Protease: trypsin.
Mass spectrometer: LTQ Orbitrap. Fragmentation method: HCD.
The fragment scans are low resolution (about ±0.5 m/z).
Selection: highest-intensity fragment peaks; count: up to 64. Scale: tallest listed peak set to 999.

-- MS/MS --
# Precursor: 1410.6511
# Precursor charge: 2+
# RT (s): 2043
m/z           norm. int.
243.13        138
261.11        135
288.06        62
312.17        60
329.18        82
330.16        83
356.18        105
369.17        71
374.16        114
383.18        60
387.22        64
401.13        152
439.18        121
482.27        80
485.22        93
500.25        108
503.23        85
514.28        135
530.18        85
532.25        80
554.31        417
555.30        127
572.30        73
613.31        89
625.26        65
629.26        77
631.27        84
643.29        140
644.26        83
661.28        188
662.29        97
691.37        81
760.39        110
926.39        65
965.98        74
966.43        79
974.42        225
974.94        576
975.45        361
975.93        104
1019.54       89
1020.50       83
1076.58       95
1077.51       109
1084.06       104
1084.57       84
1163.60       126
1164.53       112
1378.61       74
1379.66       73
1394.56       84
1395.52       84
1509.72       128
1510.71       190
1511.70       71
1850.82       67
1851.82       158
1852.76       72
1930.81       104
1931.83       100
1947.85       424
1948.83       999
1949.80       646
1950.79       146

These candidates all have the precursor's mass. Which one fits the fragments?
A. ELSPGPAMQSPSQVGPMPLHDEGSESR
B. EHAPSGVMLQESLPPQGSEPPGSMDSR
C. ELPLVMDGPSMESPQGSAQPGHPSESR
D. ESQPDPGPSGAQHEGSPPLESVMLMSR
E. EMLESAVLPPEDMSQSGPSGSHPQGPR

E.

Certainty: 0.99
Matched peaks: [(329.18, "y3"), (554.31, "y5"), (691.37, "y6"), (1019.54, "y10"), (1076.58, "y11"), (1163.60, "y12"), (1378.61, "y14"), (1509.72, "y15"), (1850.82, "y18"), (926.39, "y18++"), (1947.85, "y19"), (974.42, "y19++"), (261.11, "b2"), (374.16, "b3"), (503.23, "b4"), (661.28, "b6"), (760.39, "b7"), (312.17, "y3-NH3"), (439.18, "y4-H2O"), (1930.81, "y19-NH3"), (243.13, "b2-H2O"), (356.18, "b3-H2O"), (485.22, "b4-H2O"), (572.30, "b5-H2O"), (643.29, "b6-H2O"), (555.30, "y5 isotope"), (662.29, "b6 isotope"), (1164.53, "y12 isotope"), (1379.66, "y14 isotope"), (1931.83, "y19-NH3 isotope")]